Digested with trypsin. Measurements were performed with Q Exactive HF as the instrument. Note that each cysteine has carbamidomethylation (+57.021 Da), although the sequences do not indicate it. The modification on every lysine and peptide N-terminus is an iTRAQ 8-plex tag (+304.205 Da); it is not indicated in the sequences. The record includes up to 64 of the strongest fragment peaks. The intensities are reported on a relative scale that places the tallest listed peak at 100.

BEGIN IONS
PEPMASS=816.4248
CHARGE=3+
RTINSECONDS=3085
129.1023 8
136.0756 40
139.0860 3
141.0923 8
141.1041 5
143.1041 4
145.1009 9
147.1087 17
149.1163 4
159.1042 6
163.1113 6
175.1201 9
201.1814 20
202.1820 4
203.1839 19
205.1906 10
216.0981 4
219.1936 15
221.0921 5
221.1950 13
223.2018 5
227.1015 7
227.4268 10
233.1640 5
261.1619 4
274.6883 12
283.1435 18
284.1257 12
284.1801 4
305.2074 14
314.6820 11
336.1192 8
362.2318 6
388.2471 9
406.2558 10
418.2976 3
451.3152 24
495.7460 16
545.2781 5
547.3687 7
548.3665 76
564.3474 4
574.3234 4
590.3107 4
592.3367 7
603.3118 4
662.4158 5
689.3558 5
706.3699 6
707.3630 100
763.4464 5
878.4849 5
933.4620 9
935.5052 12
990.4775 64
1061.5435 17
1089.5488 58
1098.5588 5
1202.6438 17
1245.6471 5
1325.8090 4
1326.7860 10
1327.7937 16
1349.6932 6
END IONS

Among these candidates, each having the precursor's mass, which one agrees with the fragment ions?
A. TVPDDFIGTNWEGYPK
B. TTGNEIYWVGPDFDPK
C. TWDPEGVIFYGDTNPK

It is C, TWDPEGVIFYGDTNPK. The number of matched b and y ions is 4 for A, 4 for B and 17 for C.

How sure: 99%
Marked peaks:
  136.0756 Imm-Y
  216.0981 TN internal
  221.0921 YG internal
  227.1015 PE internal
  274.6883 y2²⁺
  336.1192 YGD internal
  406.2558 b1
  451.3152 y1
  548.3665 y2
  564.3474 a2
  574.3234 b2-H2O
  592.3367 b2
  662.4158 y3
  689.3558 b3-H2O
  707.3630 b3
  763.4464 y4
  878.4849 y5
  933.4620 b5
  935.5052 y6
  990.4775 b6
  1089.5488 b7
  1098.5588 y7
  1202.6438 b8
  1245.6471 y8
  1349.6932 b9